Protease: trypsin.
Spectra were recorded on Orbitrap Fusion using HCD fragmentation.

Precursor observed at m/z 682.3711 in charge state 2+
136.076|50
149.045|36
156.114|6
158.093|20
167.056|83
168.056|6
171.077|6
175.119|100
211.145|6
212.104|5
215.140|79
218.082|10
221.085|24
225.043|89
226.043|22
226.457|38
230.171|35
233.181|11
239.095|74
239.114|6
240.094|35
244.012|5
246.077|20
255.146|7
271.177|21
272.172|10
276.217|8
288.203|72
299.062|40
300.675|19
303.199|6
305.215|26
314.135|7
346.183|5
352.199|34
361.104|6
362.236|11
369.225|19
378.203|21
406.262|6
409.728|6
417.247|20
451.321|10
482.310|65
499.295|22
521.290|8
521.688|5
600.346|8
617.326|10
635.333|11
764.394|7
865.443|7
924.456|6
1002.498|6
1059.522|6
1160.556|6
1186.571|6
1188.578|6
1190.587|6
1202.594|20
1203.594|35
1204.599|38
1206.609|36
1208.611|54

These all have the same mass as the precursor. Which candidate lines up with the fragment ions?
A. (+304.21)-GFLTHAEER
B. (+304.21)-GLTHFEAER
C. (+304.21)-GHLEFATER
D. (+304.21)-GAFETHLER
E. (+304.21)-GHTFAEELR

Answer: E
Matched b and y ions: 3 for A, 3 for B, 5 for C, 4 for D and 11 for E.

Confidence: very strong
Peaks accounted for: 158.093 [y1-NH3], 175.119 [y1], 271.177 [y2-NH3], 288.203 [y2], 305.215 [whole tag], 362.236 [b1], 409.728 [b5++], 417.247 [y3], 499.295 [b2], 600.346 [b3], 617.326 [y5], 764.394 [y6], 865.443 [y7], 1002.498 [y8]